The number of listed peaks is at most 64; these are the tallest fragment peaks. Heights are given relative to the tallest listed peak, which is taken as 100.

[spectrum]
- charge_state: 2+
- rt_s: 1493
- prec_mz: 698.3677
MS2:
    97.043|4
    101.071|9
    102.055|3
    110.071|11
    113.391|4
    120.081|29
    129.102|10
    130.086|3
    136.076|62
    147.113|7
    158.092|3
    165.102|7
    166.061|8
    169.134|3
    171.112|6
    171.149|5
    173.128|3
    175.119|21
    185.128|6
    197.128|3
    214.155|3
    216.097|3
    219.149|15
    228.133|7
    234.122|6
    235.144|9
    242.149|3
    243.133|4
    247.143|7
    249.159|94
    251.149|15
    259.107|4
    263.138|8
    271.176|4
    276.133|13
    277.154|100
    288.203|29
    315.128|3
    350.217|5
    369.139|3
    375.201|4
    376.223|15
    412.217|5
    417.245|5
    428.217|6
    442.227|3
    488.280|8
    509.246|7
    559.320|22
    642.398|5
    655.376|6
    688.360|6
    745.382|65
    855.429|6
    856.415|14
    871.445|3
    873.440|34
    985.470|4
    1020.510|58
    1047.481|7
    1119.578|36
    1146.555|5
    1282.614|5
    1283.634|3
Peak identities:
- y1, 175.119
- y2, 288.203
- y3, 417.245
- y4, 488.280
- y5, 559.320
- y6, 688.360
- y7, 745.382
- y8, 873.440
- y9, 1020.510
- y10, 1119.578
- b2, 277.154
- b3, 376.223
- y1-NH3, 158.092
- y2-NH3, 271.176
- y8-H2O, 855.429
- y8-NH3, 856.415
- y8-H2O++, 428.217
- a2, 249.159
- int VF-CO, 219.149
- int YV-CO, 235.144
- int EI, 243.133
- int VF, 247.143
- int YV, 263.138
- int FQ, 276.133
- int QGE, 315.128
- int VFQ, 375.201
- immonium Q, 101.071
- immonium E, 102.055
- immonium F, 120.081
- immonium Y, 136.076
Suggested sequence: IYVFQGEAAEIR
Match confidence: confident
Formula: C64H98N16O19; Mass error: +1.0 ppm; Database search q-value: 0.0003; Observed mass: 1394.721 Da

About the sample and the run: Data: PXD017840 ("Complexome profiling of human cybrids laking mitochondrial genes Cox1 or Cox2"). The material is from Homo sapiens. Experimental condition: run type: fraction series; strain: 143B osteosarcoma-derived cybrid; genotype: lacking mitochondrial MT-CO2 (Cox2); extract: blue-native gel slice, in-gel tryptic digest; fraction: 36. Protease for the digest: trypsin. Fragmentation: HCD; instrument: Q Exactive.